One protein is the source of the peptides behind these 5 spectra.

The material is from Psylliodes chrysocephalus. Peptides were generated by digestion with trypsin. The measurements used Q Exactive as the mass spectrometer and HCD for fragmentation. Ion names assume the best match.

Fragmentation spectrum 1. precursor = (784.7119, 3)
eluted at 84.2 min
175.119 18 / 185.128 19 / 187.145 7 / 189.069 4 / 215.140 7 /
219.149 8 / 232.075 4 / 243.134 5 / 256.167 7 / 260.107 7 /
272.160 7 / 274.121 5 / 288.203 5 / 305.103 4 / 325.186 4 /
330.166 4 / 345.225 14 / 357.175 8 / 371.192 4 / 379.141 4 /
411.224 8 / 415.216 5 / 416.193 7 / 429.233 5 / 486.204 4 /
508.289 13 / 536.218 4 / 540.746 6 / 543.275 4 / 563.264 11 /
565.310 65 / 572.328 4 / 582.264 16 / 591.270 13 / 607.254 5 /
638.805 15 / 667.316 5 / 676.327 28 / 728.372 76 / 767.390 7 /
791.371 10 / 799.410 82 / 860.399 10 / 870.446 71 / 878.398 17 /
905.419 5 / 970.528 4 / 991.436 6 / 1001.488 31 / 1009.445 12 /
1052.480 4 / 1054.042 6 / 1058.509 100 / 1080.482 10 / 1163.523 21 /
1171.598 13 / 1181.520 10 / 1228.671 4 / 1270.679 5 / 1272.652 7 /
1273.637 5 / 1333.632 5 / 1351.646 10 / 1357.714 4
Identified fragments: y1 +R at 175.119; y2 +I at 288.203; y3 +G at 345.225; y4 +Y at 508.289; y5 +G at 565.310; y6 +Y at 728.372; y7 +A at 799.410; y8 +A at 870.446; y9 +M at 1001.488; y10 +G at 1058.509; y11 +L at 1171.598; y12 +T at 1272.652; b2 +LA at 185.128; b3 +A at 256.167; b4 +C[Carbamidomethyl] at 416.193; b5 +F at 563.264; b7 +LD at 791.371; b8 +S at 878.398; b9 +M at 1009.445; b10 +A at 1080.482; b11 +T at 1181.520; b13 +LG at 1351.646; b8-H2O at 860.399; b9-H2O at 991.436; b11-H2O at 1163.523; b13-H2O at 1333.632; internal-TL-CO at 187.145; internal-GM at 189.069; internal-TL at 215.140; internal-AC[Carbamidomethyl] at 232.075; internal-GMA at 260.107; internal-TLG at 272.160; internal-MAA at 274.121; internal-AC[Carbamidomethyl]F at 379.141; internal-C[Carbamidomethyl]FLD at 536.218
First choice: LAAC[Carbamidomethyl]FLDSMATLGMAAYGYGIR
Confidence in the match: 0.99

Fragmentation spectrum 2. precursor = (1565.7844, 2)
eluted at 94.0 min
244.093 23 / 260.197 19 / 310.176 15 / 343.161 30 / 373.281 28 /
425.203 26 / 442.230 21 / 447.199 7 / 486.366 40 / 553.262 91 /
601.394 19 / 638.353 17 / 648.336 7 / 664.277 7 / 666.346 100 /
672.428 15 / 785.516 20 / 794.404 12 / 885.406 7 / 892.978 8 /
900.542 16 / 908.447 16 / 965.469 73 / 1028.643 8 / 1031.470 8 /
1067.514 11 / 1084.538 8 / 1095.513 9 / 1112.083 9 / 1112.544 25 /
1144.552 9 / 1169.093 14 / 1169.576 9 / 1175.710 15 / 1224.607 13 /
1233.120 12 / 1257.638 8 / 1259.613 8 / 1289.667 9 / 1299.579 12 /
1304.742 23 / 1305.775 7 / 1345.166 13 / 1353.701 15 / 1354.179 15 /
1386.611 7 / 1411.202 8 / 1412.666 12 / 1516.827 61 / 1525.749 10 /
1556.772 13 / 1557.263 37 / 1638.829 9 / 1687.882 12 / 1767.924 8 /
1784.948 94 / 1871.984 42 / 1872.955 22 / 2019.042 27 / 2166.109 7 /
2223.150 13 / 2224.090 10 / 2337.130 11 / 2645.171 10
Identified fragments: y2 +LK at 260.197; y3 +L at 373.281; y4 +I at 486.366; y5 +D at 601.394; y6 +A at 672.428; y7 +L at 785.516; y8 +D at 900.542; y9 +K at 1028.643; y10 +F at 1175.710; y11 +E at 1304.742; y13 +PD at 1516.827; y15 +GN at 1687.882; y16 +P at 1784.948; y16(2+) at 892.978; y17 +S at 1871.984; y18 +F at 2019.042; y19 +F at 2166.109; y20 +G at 2223.150; y20(2+) at 1112.083; y21(2+) +N at 1169.093; y22(2+) +Q at 1233.120; y23(2+) +I at 1289.667; y24(2+) +Q at 1353.701; y25(2+) +D at 1411.202; b3 +[Gln->pyro-Glu]-QVV at 310.176; b4 +D at 425.203; b5 +Q at 553.262; b6 +I at 666.346; b7 +Q at 794.404; b8 +N at 908.447; b9 +G at 965.469; b10 +F at 1112.544; b11 +F at 1259.613; y16-NH3 at 1767.924; y22-NH3(2+) at 1224.607; y24-NH3(2+) at 1345.166; b6-H2O at 648.336; b10-NH3 at 1095.513; a6 at 638.353; a10 at 1084.538; prec-H2O(2+) at 1556.772; prec-NH3(2+) at 1557.263; internal-DQ at 244.093; internal-VDQ at 343.161; internal-VVDQ at 442.230; internal-QNGF at 447.199
First choice: [Gln->pyro-Glu]-QVVDQIQNGFFSPGNPDEFKDLADILLK
Confidence in the match: 0.99

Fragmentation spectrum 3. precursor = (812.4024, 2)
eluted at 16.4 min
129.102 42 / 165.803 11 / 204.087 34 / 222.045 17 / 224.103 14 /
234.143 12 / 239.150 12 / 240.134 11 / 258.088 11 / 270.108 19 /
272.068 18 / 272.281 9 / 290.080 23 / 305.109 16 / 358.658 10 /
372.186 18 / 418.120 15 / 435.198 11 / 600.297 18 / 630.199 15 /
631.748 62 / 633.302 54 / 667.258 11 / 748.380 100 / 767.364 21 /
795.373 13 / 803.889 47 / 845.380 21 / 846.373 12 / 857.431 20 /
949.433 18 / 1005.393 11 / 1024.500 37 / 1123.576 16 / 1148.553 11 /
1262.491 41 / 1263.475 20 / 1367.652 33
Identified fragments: y2 +SK at 234.143; y6 at 767.364; y9 +SAV at 1024.500; y10 +V at 1123.576; b3 +KQD at 372.186; b5 +EV at 600.297; b8 +SAV at 857.431; b10 +YQ at 1148.553; y1-H2O at 129.102; b2-H2O at 239.150; b2-NH3 at 240.134; prec-NH3(2+) at 803.889
First choice: KQDEVSAVYQNQSK
Confidence in the match: 0.99

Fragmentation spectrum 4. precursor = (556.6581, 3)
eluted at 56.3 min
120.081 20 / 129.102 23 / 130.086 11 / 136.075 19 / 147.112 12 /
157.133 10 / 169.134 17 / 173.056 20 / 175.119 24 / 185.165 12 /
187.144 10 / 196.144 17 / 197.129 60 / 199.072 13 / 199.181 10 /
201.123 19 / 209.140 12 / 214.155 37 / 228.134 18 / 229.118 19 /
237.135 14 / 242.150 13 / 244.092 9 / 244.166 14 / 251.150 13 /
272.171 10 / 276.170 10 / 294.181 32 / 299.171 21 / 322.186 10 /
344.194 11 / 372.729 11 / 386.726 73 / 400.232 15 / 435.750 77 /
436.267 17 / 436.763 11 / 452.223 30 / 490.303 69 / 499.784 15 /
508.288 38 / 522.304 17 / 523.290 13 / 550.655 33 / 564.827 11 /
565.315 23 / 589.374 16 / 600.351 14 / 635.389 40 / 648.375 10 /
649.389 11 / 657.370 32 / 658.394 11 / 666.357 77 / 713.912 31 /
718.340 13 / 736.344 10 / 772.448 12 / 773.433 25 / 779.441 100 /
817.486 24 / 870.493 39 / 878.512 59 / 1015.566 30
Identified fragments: y1 +R at 175.119; y3 +YN at 452.223; y4 +L at 565.315; y5 +T at 666.357; y6 +I at 779.441; y7 +V at 878.512; y8 +H at 1015.566; y8(2+) at 508.288; y9(2+) +L at 564.827; y10(2+) +A at 600.351; y11(2+) +N at 657.370; y12(2+) +L at 713.912; b2 +QL at 242.150; b5-H2O at 522.304; b5-NH3 at 523.290; b6-H2O at 635.389; b7-H2O at 772.448; b7-NH3 at 773.433; b7-H2O(2+) at 386.726; a2 at 214.155; prec-H2O(3+) at 550.655; internal-HV-CO at 209.140; internal-LN at 228.134; internal-HV at 237.135; internal-LH at 251.150; internal-LNA at 299.171; internal-ALH at 322.186; immonium Y at 136.075
First choice: QLLNALHVITLYNR
Confidence in the match: 0.99

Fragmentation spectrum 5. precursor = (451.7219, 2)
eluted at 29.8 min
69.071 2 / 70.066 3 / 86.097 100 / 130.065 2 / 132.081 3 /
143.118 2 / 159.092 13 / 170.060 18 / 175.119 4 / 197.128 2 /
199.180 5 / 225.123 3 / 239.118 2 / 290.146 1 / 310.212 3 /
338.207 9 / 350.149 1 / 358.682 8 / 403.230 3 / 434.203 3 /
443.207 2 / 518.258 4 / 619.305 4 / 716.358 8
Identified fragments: y1 +R at 175.119; y2 +D at 290.146; y3 +L at 403.230; y4 +D at 518.258; y5 +T at 619.305; y6 +P at 716.358; y6(2+) at 358.682; prec-NH3(2+) at 443.207; immonium P at 70.066; immonium L/I at 86.097; immonium W at 159.092
First choice: WPTDLDR
Confidence in the match: 0.99

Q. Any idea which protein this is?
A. Alpha-1,4 glucan phosphorylase (PSYICH_LOCUS817, A0A9P0CIF6).

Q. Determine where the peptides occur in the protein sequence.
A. LAACFLDSMATLGMAAYGYGIR (140-161), WPTDLDR (419-425), QLLNALHVITLYNR (577-590), QVVDQIQNGFFSPGNPDEFKDLADILLK (741-768), KQDEVSAVYQNQSK (784-797).

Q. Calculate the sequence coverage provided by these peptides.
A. Together they cover 85 out of 847 residues (10%).